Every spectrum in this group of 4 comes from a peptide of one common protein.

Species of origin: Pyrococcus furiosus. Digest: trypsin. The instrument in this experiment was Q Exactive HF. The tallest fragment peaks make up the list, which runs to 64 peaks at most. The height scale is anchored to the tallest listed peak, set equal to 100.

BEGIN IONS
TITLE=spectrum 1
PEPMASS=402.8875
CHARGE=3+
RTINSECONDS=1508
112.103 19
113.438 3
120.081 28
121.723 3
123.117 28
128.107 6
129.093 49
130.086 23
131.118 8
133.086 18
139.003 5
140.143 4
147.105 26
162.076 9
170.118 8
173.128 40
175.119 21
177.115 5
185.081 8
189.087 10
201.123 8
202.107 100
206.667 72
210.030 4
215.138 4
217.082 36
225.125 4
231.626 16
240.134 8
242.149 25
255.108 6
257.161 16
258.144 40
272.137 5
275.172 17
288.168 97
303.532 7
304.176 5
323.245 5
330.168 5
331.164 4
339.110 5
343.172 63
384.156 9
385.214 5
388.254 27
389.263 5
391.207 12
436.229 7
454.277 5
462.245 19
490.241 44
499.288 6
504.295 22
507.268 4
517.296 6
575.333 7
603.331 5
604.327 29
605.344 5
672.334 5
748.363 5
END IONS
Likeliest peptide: ADRFISELQK (confidence 99%)
Interpreted peaks: 120.081 (Imm-F), 130.086 (y1-NH3), 257.161 (y2-H2O), 258.144 (y2-NH3), 275.172 (y2), 330.168 (int. ISE), 343.172 (b3), 388.254 (y3), 462.245 (a4), 490.241 (b4), 499.288 (y4-H2O), 504.295 (int. RFIS), 517.296 (y4), 575.333 (a5), 603.331 (b5), 604.327 (y5), 672.334 (b6-H2O)

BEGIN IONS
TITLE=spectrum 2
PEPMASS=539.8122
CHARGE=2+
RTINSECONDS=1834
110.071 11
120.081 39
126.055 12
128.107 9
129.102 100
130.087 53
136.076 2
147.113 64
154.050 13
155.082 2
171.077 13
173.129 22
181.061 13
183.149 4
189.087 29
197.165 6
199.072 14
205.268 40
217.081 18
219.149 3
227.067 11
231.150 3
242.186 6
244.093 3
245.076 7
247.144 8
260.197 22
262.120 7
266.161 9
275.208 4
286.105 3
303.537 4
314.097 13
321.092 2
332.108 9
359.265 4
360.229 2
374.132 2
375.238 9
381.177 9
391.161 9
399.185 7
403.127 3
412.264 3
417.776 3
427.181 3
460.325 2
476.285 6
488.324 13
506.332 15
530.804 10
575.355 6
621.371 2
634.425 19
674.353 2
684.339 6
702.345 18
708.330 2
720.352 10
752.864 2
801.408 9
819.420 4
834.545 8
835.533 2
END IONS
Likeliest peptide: EDSIKFVLK (confidence 99%)
Interpreted peaks: 120.081 (Imm-F), 129.102 (y1-H2O), 130.087 (y1-NH3), 147.113 (y1), 217.081 (a2), 219.149 (int. FV-CO), 227.067 (b2-H2O), 242.186 (y2-H2O), 245.076 (b2), 247.144 (int. FV), 260.197 (y2), 314.097 (b3-H2O), 332.108 (b3), 359.265 (y3), 360.229 (int. FVL), 375.238 (int. KFV), 417.776 (y7++), 427.181 (b4-H2O), 476.285 (int. SIKF), 488.324 (y4-H2O), 506.332 (y4), 530.804 (precursor-H2O++), 634.425 (y5), 702.345 (b6-H2O), 720.352 (b6), 801.408 (b7-H2O), 819.420 (b7), 834.545 (y7)

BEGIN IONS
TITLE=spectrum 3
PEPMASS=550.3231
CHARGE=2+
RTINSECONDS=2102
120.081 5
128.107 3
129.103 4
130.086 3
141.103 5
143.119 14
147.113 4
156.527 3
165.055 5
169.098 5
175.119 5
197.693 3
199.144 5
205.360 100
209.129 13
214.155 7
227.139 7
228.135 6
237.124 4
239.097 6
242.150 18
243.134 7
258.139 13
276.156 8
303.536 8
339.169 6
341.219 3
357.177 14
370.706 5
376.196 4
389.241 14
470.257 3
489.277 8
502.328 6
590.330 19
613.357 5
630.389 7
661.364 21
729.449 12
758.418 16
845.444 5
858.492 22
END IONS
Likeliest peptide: AGIEVQILEK (confidence 99%)
Interpreted peaks: 129.103 (y1-H2O), 130.086 (y1-NH3), 147.113 (y1), 214.155 (a3), 242.150 (b3), 276.156 (y2), 339.169 (int. EVQ-H2O), 341.219 (int. VQI), 357.177 (int. EVQ), 389.241 (y3), 470.257 (b5), 502.328 (y4), 613.357 (y5-NH3), 630.389 (y5), 729.449 (y6), 858.492 (y7)

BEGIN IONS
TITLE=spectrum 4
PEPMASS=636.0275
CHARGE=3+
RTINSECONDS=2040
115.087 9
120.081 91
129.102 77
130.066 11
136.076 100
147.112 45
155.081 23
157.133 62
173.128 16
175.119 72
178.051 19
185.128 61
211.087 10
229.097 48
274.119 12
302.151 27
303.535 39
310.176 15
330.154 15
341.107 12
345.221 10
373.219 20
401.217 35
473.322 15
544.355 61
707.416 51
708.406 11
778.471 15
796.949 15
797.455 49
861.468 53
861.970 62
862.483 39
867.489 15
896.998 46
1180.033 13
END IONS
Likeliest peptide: LAEGQRLVFNAYAKLGR (confidence 99%)
Interpreted peaks: 120.081 (Imm-F), 136.076 (Imm-Y), 157.133 (a2), 175.119 (y1), 185.128 (b2), 345.221 (y3), 473.322 (y4), 544.355 (y5), 707.416 (y6), 778.471 (y7), 796.949 (y14++), 861.468 (y15++), 861.970 (y15++ isotope), 867.489 (b8), 896.998 (y16++)

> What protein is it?
DNA-directed RNA polymerase subunit Rpo3 (rpo3, Q8U0E4).

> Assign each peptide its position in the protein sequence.
AGIEVQILEK (2-11), EDSIKFVLK (13-21), LAEGQRLVFNAYAKLGR (125-141), ADRFISELQK (249-258).

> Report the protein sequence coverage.
Out of 261 residues, 46; that is 18%.